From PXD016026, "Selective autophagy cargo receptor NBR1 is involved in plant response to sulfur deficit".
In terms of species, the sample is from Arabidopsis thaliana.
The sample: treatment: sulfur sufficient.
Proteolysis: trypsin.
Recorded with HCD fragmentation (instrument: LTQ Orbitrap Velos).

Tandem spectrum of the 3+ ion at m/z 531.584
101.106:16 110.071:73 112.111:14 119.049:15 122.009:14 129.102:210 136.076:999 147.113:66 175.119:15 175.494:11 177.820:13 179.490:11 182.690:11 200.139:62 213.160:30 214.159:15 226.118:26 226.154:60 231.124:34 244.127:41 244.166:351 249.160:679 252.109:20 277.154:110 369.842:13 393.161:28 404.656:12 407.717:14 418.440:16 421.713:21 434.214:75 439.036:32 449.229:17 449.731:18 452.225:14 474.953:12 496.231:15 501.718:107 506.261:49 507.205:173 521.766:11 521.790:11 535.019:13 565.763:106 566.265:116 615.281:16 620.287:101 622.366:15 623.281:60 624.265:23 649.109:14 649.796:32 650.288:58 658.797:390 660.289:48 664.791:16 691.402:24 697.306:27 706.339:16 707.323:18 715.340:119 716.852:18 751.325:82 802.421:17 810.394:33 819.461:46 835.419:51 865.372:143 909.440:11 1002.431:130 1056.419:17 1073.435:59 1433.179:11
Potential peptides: {"YIADKHNMLGGC[+45.9877]PK": "99%"}
Modified residues: methylthio (MMTS) blocking on C12
Monoisotopic mass: 1591.7309 Da
Backbone bonds with an ion: 12 of 13
Taxon: Schistosoma japonicum
Ion assignments:
101.106,Imm-K
110.071,Imm-H
129.102,y1-H2O
136.076,Imm-Y
147.113,y1
226.154,y2-H2O
244.127,DK internal
244.166,y2
249.160,a2
252.109,HN internal
277.154,b2
393.161,y3
421.713,b7(2+)
452.225,ADKH internal
496.231,HNML internal
501.718,y9(2+)
507.205,y5
565.763,y10(2+)
566.265,y10(2+) 13C
620.287,y6
623.281,y11(2+)
649.796,y12-H2O(2+)
650.288,y12-NH3(2+)
658.797,y12(2+)
706.339,y13-H2O(2+)
715.340,y13(2+)
751.325,y7
865.372,y8
1002.431,y9